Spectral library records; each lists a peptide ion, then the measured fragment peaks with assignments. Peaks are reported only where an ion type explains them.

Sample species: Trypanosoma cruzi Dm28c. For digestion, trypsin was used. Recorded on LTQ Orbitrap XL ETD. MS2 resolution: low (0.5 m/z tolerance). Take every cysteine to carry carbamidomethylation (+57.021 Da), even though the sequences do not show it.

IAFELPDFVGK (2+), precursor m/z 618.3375
461.23 [2234] b(4)
526.38 [5084] y(9)++
556.34 [1495] b(5)-H2O
574.31 [3494] b(5)
662.32 [10000] y(6)
663.30 [4872] y(6) iso1
671.25 [881] b(6)
775.44 [4744] y(7)
776.42 [1323] y(7) iso1
904.50 [1734] y(8)
1051.52 [2805] y(9)
1052.57 [947] y(9) iso1
Chance of being right: 99%

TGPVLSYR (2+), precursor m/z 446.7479
327.16 [415] a(4)
338.20 [252] y(2)
355.22 [474] b(4)
367.80 [10000] y(6)++
396.29 [538] y(7)++
425.21 [602] y(3)
450.34 [299] b(5)-H2O
468.29 [597] b(5)
538.30 [2344] y(4)
539.32 [604] y(4) iso1
637.38 [484] y(5)
638.39 [107] y(5) iso1
734.39 [545] y(6)
735.42 [254] y(6) iso1
Chance of being right: 99%

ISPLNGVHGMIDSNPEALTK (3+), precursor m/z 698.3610
582.28 [323] b(6)
626.09 [1447] y(18)-NH3+++ or y(18)-H2O+++
631.89 [10000] y(18)+++
658.24 [646] y(6)
659.28 [319] y(6) iso1
661.42 [545] b(13)++
785.05 [201] y(15)++
842.10 [621] y(16)++
898.65 [321] y(17)++
947.13 [3391] y(18)++
974.42 [309] y(9)
990.61 [408] y(19)++
Chance of being right: 99%

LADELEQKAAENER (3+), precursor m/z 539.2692
272.23 [490] a(3)
409.35 [457] y(7)++
547.27 [649] y(4)
594.42 [1414] y(10)++
618.24 [1220] y(5)
658.73 [582] y(11)++
689.36 [489] y(6)
716.52 [10000] y(12)++
752.01 [2510] y(13)++
Chance of being right: 99%

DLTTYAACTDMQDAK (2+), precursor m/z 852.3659
576.22 [1991] b(5)-H2O
647.26 [2623] b(6)-H2O
665.34 [1920] b(6)
707.34 [2132] y(6)
718.38 [2577] b(7)-H2O
736.32 [2225] b(7)
738.15 [1652] y(13)++
808.30 [4053] y(7)
809.32 [1699] y(7) iso1
968.34 [9862] y(8)
969.31 [2710] y(8) iso1
979.26 [1379] b(9)-H2O
1039.36 [10000] y(9)
1040.30 [3759] y(9) iso1
1110.38 [9099] y(10)
1111.38 [3370] y(10) iso1
1273.52 [1899] y(11)
1274.42 [1685] y(11) iso1
1557.60 [1699] b(14)
1558.51 [1468] b(14) iso1
Chance of being right: 99%